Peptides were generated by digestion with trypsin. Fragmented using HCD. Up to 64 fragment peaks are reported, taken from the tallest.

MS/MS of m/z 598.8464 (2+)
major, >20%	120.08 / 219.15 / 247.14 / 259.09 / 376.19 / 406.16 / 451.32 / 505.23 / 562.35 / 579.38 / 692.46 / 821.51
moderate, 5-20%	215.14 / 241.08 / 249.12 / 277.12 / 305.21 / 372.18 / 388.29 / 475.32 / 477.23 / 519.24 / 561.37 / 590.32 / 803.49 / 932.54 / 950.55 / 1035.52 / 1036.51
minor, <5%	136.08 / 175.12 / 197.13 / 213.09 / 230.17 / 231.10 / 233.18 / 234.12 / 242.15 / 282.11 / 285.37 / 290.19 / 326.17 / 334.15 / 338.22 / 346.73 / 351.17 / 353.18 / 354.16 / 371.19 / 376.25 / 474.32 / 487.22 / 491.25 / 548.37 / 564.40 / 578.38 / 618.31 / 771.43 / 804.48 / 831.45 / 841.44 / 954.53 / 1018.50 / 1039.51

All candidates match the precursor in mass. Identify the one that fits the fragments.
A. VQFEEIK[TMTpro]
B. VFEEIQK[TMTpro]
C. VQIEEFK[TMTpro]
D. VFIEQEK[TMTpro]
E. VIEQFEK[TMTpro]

B, namely VFEEIQK[TMTpro]. Count of matched b and y ions: 2 for A, 9 for B, 1 for C, 3 for D and 1 for E.

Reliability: secure
Fragment annotation: y1 at 451.32 | y2 at 579.38 | y3 at 692.46 | y4 at 821.51 | y5 at 950.55 | b2 at 247.14 | b3 at 376.19 | b4 at 505.23 | b5 at 618.31 | y2-H2O at 561.37 | y2-NH3 at 562.35 | y4-H2O at 803.49 | y4-NH3 at 804.48 | y5-H2O at 932.54 | b4-H2O at 487.22 | a2 at 219.15 | a4 at 477.23 | a5 at 590.32 | int(EE-CO) at 231.10 | int(EE-H2O) at 241.08 | int(IQ) at 242.15 | int(FE-CO) at 249.12 | int(EE) at 259.09 | int(FE) at 277.12 | int(EIQ-H2O) at 353.18 | int(EEI-H2O) at 354.16 | int(EIQ) at 371.19 | int(EEI) at 372.18 | int(FEE) at 406.16 | int(FEEI) at 519.24 | immonium F at 120.08 | whole tag at 305.21